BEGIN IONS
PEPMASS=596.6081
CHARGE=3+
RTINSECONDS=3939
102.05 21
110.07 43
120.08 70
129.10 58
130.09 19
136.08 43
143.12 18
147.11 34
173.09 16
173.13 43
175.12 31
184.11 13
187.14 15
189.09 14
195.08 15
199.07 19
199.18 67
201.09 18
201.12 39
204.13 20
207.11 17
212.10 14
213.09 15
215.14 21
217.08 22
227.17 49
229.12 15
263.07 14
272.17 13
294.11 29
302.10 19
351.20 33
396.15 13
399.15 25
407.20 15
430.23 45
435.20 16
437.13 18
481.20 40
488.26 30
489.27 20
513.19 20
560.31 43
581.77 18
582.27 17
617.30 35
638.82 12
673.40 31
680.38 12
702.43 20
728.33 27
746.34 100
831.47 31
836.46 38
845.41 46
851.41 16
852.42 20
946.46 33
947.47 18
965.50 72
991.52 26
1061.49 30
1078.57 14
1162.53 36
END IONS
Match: NPDADITDTVEEHFGK (99%)
PTMs: none
Chemical formula: C76H114N20O30
Theoretical neutral mass: 1786.8010 Da
From protein: Serine transporter (VC_1301, Q9KSF5)
Residues: 79-94
Ions assigned:
m/z 102.05: immonium E
m/z 110.07: immonium H
m/z 120.08: immonium F
m/z 129.10: y(1)-H2O
m/z 130.09: y(1)-NH3
m/z 147.11: y(1)
m/z 184.11: a(2)
m/z 195.08: b(2)-NH3
m/z 204.13: y(2)
m/z 212.10: b(2)
m/z 302.10: internal DAD
m/z 351.20: y(3)
m/z 396.15: internal EEH
m/z 399.15: internal PDAD
m/z 488.26: y(4)
m/z 513.19: b(5)
m/z 581.77: y(10)^2
m/z 617.30: y(5)
m/z 746.34: y(6)
m/z 845.41: y(7)
m/z 946.46: y(8)
m/z 1061.49: y(9)
m/z 1162.53: y(10)

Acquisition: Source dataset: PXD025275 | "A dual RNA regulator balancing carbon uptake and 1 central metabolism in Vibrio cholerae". The sample was taken from Vibrio cholerae O1 biovar El Tor str. N16961. Conditions of this sample: material: cell lysate immunoprecipitate; genotype: wild type with SPA-tagged vcdP over-expression plasmid; treatment: anti-FLAG pull-down; medium: LB; time: mid-log phase. Proteolysis: trypsin. Measured on Q Exactive Plus (HCD).